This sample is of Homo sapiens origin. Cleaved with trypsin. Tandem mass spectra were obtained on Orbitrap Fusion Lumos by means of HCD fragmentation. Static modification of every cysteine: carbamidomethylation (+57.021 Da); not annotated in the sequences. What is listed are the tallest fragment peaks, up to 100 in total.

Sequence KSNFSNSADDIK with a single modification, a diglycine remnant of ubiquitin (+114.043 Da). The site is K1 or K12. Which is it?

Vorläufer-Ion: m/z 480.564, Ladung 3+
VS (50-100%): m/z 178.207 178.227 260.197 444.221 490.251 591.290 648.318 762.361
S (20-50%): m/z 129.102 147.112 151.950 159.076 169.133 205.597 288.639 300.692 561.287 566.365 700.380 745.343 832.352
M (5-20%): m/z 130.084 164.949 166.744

Site: K1. Peptide: K[+114.0429]SNFSNSADDIK. K1, not K12, is consistent with y2 at 260.197, b3 at 444.221 and y6 at 648.318.

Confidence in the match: confident
Interpreted peaks:
129.10 y1-H2O
130.08 y1-NH3
147.11 y1
159.08 internal SA
260.20 y2
444.22 b3
490.25 y4
561.29 y5
591.29 b4
648.32 y6
745.34 y7-NH3
762.36 y7